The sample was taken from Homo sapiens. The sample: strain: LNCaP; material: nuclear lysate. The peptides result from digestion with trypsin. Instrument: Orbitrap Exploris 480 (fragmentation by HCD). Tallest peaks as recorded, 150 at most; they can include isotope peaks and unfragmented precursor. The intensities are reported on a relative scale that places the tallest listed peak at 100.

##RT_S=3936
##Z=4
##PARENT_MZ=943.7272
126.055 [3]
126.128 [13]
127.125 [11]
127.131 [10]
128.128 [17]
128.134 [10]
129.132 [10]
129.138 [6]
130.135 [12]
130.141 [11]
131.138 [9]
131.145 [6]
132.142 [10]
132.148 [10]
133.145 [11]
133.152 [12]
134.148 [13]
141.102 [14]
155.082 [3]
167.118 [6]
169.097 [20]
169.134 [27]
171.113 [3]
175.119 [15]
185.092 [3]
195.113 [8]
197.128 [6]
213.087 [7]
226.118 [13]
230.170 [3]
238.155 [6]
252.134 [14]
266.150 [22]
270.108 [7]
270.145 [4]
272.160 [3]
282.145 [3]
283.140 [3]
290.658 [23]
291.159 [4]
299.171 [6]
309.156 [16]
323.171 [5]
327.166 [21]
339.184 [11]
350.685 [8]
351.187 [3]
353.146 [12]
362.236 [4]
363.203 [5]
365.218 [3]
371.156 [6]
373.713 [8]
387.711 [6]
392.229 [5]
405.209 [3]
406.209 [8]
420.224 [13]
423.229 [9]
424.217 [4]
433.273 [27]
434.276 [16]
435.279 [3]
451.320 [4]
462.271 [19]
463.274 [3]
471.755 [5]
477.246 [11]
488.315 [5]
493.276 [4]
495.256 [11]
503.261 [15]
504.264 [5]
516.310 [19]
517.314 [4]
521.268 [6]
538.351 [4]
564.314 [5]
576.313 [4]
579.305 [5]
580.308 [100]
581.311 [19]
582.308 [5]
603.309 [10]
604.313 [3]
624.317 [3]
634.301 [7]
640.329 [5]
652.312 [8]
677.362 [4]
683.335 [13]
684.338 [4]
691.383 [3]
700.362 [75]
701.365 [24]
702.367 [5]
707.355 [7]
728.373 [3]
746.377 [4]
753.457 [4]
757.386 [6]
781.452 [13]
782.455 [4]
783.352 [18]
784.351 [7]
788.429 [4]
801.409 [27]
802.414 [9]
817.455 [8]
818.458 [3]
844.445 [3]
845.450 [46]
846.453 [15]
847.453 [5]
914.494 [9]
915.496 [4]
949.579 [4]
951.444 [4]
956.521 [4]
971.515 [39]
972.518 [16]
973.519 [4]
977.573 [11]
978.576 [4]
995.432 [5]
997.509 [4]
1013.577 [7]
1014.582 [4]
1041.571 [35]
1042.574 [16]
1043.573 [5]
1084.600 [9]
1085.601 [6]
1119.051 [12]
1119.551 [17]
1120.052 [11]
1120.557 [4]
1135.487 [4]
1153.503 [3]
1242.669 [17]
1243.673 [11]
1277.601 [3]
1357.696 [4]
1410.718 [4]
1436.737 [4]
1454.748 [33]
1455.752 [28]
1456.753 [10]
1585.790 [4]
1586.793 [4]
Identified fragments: 175.119 is y1 +R | 405.209 is y3 +TE | 603.309 is y5 +PT | 700.362 is y6 +P | 350.685 is y6^2+ | 801.409 is y7 +T | 914.494 is y8 +L | 971.515 is y9 +G | 1084.600 is y10 +L | 1242.669 is y12 +GT | 1357.696 is y13 +D | 1454.748 is y14 +P | 1585.790 is y15 +M | 1119.051 is y22^2+ | 362.236 is b1 +(tmtpro)-G | 433.273 is b2 +A | 580.308 is b3 +M(ox) | 677.362 is b4 +P | 845.450 is b6 +PA | 1041.571 is b8 +PV | 683.335 is y6-17 | 1436.737 is y14-18 | 516.310 is b3-64 | 781.452 is b6-64 | 977.573 is b8-64 | 817.455 is a6 | 1013.577 is a8 | 141.102 is internal PA-28 | 155.082 is internal PG | 167.118 is internal PP-28 | 169.097 is internal PA | 169.134 is internal PV-28 | 171.113 is internal LG | 185.092 is internal PD-28 | 195.113 is internal PP | 197.128 is internal PV | 213.087 is internal PD | 226.118 is internal PAG | 252.134 is internal PPG | 266.150 is internal PPA | 270.108 is internal PDG | 270.145 is internal TPA | 272.160 is internal GTL | 323.171 is internal APPG | 327.166 is internal PAGT | 363.203 is internal PPAP | 365.218 is internal PAPV | 371.156 is internal PDGT | 420.224 is internal PAPPG | 424.217 is internal PAGTP | 462.271 is internal PPAPV | 495.256 is internal PAGTPA | 521.268 is internal PPGPAT | 126.128 is reporter ion | 127.125 is reporter ion | 127.131 is reporter ion | 128.128 is reporter ion | 128.134 is reporter ion | 129.132 is reporter ion | 129.138 is reporter ion | 130.135 is reporter ion | 130.141 is reporter ion | 131.138 is reporter ion | 131.145 is reporter ion | 132.142 is reporter ion | 132.148 is reporter ion | 133.145 is reporter ion | 133.152 is reporter ion | 134.148 is reporter ion | 351.187 is y6^2+ isotope | 434.276 is b2 isotope | 435.279 is b2 2nd isotope | 463.274 is internal PPAPV isotope | 517.314 is b3-64 isotope | 581.311 is b3 isotope | 604.313 is y5 isotope | 684.338 is y6-17 isotope | 701.365 is y6 isotope | 702.367 is y6 2nd isotope | 782.455 is b6-64 isotope | 802.414 is y7 isotope | 818.458 is a6 isotope | 846.453 is b6 isotope | 847.453 is b6 2nd isotope | 915.496 is y8 isotope | 972.518 is y9 isotope | 973.519 is y9 2nd isotope | 978.576 is b8-64 isotope | 1014.582 is a8 isotope | 1042.574 is b8 isotope | 1043.573 is b8 2nd isotope | 1085.601 is y10 isotope | 1119.551 is y22^2+ isotope | 1120.052 is y22^2+ 2nd isotope | 1120.557 is y22^2+ 3rd isotope | 1243.673 is y12 isotope | 1455.752 is y14 isotope | 1456.753 is y14 2nd isotope | 1586.793 is y15 isotope
Top hit: (tmtpro)-GAM(ox)PPAPVPAGTPAPPGPATMMPDGTLGLTPPTTER (prob. 99%)
PTMs: a TMTpro tag on the N-terminus and oxidation on M3 | Elemental formula: C159[13C]7H268N40[15N]2O51S3 | Monoisotopic mass: 3770.9006 Da | Mass error: -5.5 ppm | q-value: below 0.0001 | Protein's organism: Homo sapiens | Precursor neutral mass: 3770.880 Da